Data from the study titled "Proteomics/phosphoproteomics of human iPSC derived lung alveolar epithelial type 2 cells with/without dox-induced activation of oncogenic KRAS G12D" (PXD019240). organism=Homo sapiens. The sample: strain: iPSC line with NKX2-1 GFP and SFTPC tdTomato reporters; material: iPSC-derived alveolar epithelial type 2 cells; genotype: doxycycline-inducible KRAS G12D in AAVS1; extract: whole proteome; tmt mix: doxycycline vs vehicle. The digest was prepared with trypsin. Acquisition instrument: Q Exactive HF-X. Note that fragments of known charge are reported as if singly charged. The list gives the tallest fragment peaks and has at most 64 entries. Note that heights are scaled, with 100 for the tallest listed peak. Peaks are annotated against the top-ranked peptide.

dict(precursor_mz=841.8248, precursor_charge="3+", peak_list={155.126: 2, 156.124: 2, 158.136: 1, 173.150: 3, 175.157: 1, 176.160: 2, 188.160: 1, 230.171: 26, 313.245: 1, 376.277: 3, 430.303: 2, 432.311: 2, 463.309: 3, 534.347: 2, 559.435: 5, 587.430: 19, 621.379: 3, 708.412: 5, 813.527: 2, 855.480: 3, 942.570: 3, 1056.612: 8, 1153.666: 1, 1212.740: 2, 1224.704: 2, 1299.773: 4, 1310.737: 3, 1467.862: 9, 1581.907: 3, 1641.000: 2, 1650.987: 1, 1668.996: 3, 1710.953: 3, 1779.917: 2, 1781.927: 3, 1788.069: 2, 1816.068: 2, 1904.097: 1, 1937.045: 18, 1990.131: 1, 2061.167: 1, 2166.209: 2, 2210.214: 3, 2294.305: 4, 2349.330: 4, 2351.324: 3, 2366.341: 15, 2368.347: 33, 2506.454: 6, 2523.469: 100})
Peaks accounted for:
2523.469 p
230.171 whole tag
587.430 b1
1937.045 y14
1467.862 y10
1056.612 b5
708.412 y5
559.435 a1
1299.773 y8
1710.953 y12
855.480 y6
376.277 y1
1581.907 y11
1668.996 b9
463.309 y2
621.379 y4
942.570 b4
1224.704 b7
1788.069 a10
534.347 y3
1641.000 a9
1816.068 b10
1212.740 y7
813.527 b3
1990.131 b12
1153.666 b6
2061.167 b13
1650.987 b9-H2O
Shortlist:
  [TMT6plex]-K[TMT6plex]PEENPASK[TMT6plex]FSSASK[TMT6plex]	99%
Modified residues: a TMT 6/10/11-plex tag on the N-terminus, a TMT 6/10/11-plex tag on K1, a TMT 6/10/11-plex tag on K9 and a TMT 6/10/11-plex tag on K15
Calculated monoisotopic mass: 2522.4516 Da
Explained intensity: 71%
Protein: Eukaryotic translation initiation factor 4B (EIF4B, P23588)
Residues: 578-592
Precursor neutral mass: 2522.453 Da
Order not fixed by the main ion series: P2-E3